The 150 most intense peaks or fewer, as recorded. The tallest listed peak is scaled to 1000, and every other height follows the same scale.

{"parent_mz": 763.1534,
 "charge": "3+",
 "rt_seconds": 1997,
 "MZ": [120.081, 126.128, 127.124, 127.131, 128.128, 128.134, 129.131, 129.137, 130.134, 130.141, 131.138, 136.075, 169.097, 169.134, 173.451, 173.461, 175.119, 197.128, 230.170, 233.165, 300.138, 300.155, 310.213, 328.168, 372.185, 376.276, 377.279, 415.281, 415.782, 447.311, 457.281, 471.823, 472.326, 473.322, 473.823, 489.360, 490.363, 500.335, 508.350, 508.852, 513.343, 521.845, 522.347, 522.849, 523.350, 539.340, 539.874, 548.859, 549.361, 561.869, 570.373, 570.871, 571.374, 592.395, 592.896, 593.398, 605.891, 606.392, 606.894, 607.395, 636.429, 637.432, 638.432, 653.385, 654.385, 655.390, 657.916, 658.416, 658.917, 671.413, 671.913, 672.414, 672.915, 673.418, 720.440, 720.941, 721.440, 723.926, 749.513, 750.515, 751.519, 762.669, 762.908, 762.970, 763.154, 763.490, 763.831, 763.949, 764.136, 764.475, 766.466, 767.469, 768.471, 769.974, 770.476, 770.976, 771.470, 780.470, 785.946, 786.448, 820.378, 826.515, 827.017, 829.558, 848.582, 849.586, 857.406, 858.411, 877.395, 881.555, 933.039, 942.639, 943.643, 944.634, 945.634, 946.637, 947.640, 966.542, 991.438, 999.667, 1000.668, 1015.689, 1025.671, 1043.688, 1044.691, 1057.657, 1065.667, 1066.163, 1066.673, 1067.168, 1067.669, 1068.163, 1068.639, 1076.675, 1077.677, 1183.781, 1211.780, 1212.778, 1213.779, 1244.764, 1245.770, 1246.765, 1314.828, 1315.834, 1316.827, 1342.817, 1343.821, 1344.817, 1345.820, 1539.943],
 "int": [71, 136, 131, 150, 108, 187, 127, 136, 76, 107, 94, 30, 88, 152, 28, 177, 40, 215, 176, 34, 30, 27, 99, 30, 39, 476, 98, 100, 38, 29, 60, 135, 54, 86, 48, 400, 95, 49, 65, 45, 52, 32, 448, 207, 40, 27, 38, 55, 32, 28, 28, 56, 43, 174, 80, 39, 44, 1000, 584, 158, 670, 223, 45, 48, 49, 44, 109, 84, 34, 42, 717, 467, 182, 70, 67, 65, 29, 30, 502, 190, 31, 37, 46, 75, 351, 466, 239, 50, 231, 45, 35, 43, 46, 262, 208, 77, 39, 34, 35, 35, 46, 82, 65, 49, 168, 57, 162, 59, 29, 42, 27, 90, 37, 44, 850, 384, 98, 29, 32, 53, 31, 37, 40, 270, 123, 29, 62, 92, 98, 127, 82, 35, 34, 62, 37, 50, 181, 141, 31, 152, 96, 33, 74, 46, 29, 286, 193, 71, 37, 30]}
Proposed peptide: [+229.1629]-LK[+229.1629]ELTPAMPVIFIK[+229.1629] [0.99]
Molecular formula: C101[13C]12H190N19[15N]3O24S
Taxon: Homo sapiens
Measured neutral mass: 2286.438 Da
Peak identities: {"376.276": "y1", "489.360": "y2", "636.429": "y3", "749.513": "y4", "848.582": "y5", "945.634": "y6", "473.322": "y6^2", "1076.675": "y7", "1244.764": "y9", "829.558": "b3", "415.281": "b3^2", "942.639": "b4", "471.823": "b4^2", "1043.688": "b5", "522.347": "b5^2", "570.871": "b6^2", "1211.780": "b7", "606.392": "b7^2", "1342.817": "b8", "671.913": "b8^2", "720.440": "b9^2", "769.974": "b10^2", "826.515": "b11^2", "1025.671": "b5-H2O", "513.343": "b5-H2O^2", "561.869": "b6-H2O^2", "1015.689": "a5", "1183.781": "a7", "1314.828": "a8", "763.154": "precursor^3", "169.097": "internal PA", "169.134": "internal PV-CO", "197.128": "internal PV", "300.138": "internal PAM", "310.213": "internal PVI", "328.168": "internal MPV", "457.281": "internal PVIF", "120.081": "immonium F", "230.170": "cleaved tag", "126.128": "tag reporter", "127.124": "tag reporter", "127.131": "tag reporter", "128.128": "tag reporter", "128.134": "tag reporter", "129.131": "tag reporter", "129.137": "tag reporter", "130.134": "tag reporter", "130.141": "tag reporter", "131.138": "tag reporter", "377.279": "y1 M+1", "415.782": "b3^2 M+1", "472.326": "b4^2 M+1", "473.823": "y6^2 M+1", "490.363": "y2 M+1", "522.849": "b5^2 M+1", "523.350": "b5^2 M+2", "571.374": "b6^2 M+1", "606.894": "b7^2 M+1", "607.395": "b7^2 M+2", "637.432": "y3 M+1", "638.432": "y3 M+2", "672.414": "b8^2 M+1", "672.915": "b8^2 M+2", "673.418": "b8^2 M+3", "720.941": "b9^2 M+1", "721.440": "b9^2 M+2", "750.515": "y4 M+1", "751.519": "y4 M+2", "763.490": "precursor^3 M+1", "763.831": "precursor^3 M+2", "770.476": "b10^2 M+1", "770.976": "b10^2 M+2", "771.470": "b10^2 M+3", "827.017": "b11^2 M+1", "849.586": "y5 M+1", "943.643": "b4 M+1", "946.637": "y6 M+1", "947.640": "y6 M+2", "1044.691": "b5 M+1", "1077.677": "y7 M+1", "1212.778": "b7 M+1", "1213.779": "b7 M+2", "1245.770": "y9 M+1", "1246.765": "y9 M+2", "1315.834": "a8 M+1", "1316.827": "a8 M+2", "1343.821": "b8 M+1", "1344.817": "b8 M+2", "1345.820": "b8 M+3"}

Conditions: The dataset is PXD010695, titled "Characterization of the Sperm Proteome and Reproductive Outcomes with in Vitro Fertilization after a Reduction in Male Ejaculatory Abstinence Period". The sample was obtained from Homo sapiens. Sperm proteins digested with trypsin; label-free LC-MS/MS proteomics and analysis of lysine modifications (trimethyl, butyryl, propionyl, malonyl). Sample details: material: sperm from semen; clinical group: normal. Digested with trypsin. The measurements used Orbitrap Fusion as the mass spectrometer and HCD for fragmentation.